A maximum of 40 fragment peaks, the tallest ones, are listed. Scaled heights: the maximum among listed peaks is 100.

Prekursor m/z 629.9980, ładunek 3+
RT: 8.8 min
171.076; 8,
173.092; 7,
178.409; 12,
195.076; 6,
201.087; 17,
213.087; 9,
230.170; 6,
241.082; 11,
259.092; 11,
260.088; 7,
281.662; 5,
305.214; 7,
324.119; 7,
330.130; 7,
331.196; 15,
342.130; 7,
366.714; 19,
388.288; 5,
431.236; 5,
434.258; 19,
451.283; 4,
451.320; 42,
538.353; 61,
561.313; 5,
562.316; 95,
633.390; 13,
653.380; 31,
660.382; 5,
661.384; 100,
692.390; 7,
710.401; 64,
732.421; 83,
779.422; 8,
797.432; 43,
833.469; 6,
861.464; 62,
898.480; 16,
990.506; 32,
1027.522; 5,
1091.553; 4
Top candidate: [TMTpro]-EQVAEETSGDSK[TMTpro]
Match confidence: 99%
Also possible: none found
Chemical formula: C66[13C]14H132N16[15N]4O31
Precursor error: +0.2 ppm
Cleavages seen: 11 of 11
Protein: Replication factor C subunit 1 (RFC1, P35251)
Protein positions: 557-568
Peak annotations: 451.320 -> y1, 538.353 -> y2, 653.380 -> y3, 710.401 -> y4, 797.432 -> y5, 898.480 -> y6, 1027.522 -> y7, 434.258 -> b1, 562.316 -> b2, 661.384 -> b3, 732.421 -> b4, 861.464 -> b5, 990.506 -> b6, 1091.553 -> b7, 692.390 -> y4-18, 779.422 -> y5-18, 633.390 -> a3, 833.469 -> a5, 173.092 -> internal AE-28, 201.087 -> internal AE, 241.082 -> internal EE-18, 259.092 -> internal EE, 260.088 -> internal SGD, 330.130 -> internal AEE, 305.214 -> whole tag

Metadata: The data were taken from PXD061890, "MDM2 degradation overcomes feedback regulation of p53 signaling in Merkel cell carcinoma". Taxon: Homo sapiens. The protein sample was treated with trypsin for digestion. Fragment spectra were generated by HCD and measured on Orbitrap Fusion Lumos.